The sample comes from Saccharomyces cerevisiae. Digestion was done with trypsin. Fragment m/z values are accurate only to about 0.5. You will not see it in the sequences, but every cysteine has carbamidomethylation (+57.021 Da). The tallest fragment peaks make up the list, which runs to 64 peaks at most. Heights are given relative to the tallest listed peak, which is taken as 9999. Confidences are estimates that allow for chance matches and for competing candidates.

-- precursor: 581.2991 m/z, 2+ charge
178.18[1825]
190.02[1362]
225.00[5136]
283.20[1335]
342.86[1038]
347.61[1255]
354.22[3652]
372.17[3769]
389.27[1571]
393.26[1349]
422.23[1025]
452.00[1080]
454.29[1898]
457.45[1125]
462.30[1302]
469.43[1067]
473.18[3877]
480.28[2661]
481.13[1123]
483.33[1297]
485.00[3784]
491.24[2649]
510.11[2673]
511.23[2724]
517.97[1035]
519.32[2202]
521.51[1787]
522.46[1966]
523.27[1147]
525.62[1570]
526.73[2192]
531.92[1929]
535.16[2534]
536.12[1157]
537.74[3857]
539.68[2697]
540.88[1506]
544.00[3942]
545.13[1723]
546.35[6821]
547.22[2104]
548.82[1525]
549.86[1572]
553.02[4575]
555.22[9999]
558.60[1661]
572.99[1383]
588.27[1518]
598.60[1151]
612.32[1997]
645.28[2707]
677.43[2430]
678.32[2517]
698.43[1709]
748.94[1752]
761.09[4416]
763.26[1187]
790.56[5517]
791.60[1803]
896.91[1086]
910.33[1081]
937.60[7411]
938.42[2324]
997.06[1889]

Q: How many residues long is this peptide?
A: 10 amino acid residues.

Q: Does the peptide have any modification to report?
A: No.

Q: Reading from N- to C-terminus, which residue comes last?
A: Lysine (K).

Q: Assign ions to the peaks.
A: y8 at 937.60, y7 at 790.56, b2 at 225.00, y9++ at 537.74, b4 at 485.00, b3 at 372.17, b3-H2O at 354.22, y6 at 677.43, y8 M+1 at 938.42, y7 M+1 at 791.60, y8++ at 469.43

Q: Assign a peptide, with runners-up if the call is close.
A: SHFLLSTNDK (99%)

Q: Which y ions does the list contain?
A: y6, y7, y8 and y9.